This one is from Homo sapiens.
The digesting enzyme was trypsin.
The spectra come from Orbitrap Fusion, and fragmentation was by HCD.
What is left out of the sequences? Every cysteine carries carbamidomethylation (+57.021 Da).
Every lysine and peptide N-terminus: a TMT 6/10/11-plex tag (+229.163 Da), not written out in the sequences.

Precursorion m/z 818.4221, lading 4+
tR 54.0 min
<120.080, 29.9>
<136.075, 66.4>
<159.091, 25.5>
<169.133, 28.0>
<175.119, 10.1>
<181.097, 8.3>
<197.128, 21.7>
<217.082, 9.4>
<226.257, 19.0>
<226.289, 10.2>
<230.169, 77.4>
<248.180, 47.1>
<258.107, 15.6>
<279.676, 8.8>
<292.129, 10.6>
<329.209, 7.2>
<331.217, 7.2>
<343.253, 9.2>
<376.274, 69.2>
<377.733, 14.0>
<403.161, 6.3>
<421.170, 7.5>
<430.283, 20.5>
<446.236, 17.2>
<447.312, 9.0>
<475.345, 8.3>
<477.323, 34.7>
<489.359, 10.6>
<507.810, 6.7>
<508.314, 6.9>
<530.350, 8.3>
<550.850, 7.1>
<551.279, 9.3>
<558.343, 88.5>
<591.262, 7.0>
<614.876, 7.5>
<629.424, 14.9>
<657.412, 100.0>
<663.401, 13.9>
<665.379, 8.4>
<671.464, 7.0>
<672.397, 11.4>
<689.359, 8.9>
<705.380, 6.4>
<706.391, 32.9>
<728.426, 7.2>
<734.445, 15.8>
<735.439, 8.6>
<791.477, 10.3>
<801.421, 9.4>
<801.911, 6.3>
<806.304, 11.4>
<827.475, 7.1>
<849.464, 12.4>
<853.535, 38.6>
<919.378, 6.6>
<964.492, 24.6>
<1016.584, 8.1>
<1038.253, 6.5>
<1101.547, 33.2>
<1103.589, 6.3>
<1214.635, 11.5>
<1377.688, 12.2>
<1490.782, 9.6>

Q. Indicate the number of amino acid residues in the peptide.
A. It contains 23 residues.

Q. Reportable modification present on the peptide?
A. The answer is no.

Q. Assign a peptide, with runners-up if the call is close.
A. {"TVQVPVYSEQEYQLYLHDDAWTK": "99%"}

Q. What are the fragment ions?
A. 376.274 = y1 +K; 477.323 = y2 +T; 663.401 = y3 +W; 734.445 = y4 +A; 849.464 = y5 +D; 964.492 = y6 +D; 1101.547 = y7 +H; 551.279 = y7++; 1214.635 = y8 +L; 1377.688 = y9 +Y; 1490.782 = y10 +L; 331.217 = b1 +T; 430.283 = b2 +V; 558.343 = b3 +Q; 657.412 = b4 +V; 853.535 = b6 +PV; 530.350 = a3; 169.133 = VP-CO internal; 197.128 = VP internal; 217.082 = SE internal; 258.107 = EQ internal; 292.129 = YQ internal; 403.161 = QEY-H2O internal; 421.170 = QEY internal; 136.075 = Imm-Y; 159.091 = Imm-W; 230.169 = tag ion

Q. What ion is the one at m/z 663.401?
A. m/z 663.401 = y3; the last 3 residues (WTK), charge 1+.

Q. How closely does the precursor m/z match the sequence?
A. m/z (calc) = 818.4235; error = -1.8 ppm.

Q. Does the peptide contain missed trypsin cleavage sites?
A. Zero missed sites.